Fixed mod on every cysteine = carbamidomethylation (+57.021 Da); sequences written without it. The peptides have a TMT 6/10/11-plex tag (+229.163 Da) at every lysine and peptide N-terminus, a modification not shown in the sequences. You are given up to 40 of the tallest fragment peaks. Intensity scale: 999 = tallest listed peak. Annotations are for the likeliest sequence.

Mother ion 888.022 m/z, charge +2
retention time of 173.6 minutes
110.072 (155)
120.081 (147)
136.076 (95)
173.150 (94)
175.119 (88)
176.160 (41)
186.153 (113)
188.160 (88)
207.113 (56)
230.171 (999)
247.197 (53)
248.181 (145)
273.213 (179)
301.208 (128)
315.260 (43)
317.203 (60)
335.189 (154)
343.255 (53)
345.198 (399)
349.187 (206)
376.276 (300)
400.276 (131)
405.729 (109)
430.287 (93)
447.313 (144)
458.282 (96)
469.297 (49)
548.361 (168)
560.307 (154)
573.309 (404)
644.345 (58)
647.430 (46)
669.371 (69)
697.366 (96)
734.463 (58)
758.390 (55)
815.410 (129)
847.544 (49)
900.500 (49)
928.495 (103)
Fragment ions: [(230.171, "cleaved tag"), (317.203, "a1"), (345.198, "b1"), (376.276, "y1"), (430.287, "a2"), (447.313, "y2"), (458.282, "b2"), (548.361, "y3"), (573.309, "b3"), (644.345, "b4"), (647.430, "y4"), (734.463, "y5"), (758.390, "b5"), (815.410, "b6"), (847.544, "y6"), (900.500, "a7"), (928.495, "b7")]
Peptide: DIDANGILSVTAK, very strong
PTMs: only the fixed ones | Formula: C72[13C]8H137N17[15N]2O25 | Monoisotopic mass: 1774.0242 Da | Share of listed intensity explained: 57% | Cleavages seen: 12 of 12 | Protein match: Chaperone protein dnaK (dnaK, Q4G366) | Protein's organism: Emiliania huxleyi | Order not fixed by the main ion series: none

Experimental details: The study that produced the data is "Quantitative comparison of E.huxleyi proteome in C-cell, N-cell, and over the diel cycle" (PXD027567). Sample from Emiliania huxleyi. The digest was prepared with trypsin. Instrument: Q Exactive HF, HCD.